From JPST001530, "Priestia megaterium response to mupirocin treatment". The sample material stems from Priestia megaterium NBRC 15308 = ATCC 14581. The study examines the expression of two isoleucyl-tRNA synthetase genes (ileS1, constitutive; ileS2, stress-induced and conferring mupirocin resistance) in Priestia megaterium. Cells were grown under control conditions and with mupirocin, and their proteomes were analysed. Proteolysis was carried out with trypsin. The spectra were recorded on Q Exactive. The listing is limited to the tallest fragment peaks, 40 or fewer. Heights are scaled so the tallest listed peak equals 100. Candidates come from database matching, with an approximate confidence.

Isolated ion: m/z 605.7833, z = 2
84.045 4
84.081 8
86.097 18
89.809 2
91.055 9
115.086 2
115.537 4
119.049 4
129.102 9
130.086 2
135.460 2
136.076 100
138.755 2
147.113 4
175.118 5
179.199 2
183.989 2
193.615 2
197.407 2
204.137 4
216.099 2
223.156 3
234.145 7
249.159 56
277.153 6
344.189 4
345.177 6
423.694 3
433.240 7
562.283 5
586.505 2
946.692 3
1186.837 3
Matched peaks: 147.113 is y1 +K | 234.145 is y2 +S | 433.240 is y4 +AQ | 562.283 is y5 +E | 277.153 is b2 +YL | 129.102 is y1-H2O | 130.086 is y1-NH3 | 344.189 is y3-H2O | 345.177 is y3-NH3 | 249.159 is a2 | 216.099 is internal-QS | 84.045 is Imm-E-H2O | 84.081 is Imm-K-NH3 | 86.097 is Imm-L/I | 136.076 is Imm-Y
Peptide call: YLENEEAQSK
Est. probability: 99%
Next best: none found
Precursor error: +0.6 ppm; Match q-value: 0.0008; Protein: Phosphatidylglycerol--prolipoprotein diacylglyceryl transferase (lgt, A0A0B6AL67); Taxon: Priestia megaterium; Residues the ladder does not order: Y1-L2, E3-E5, A7-Q8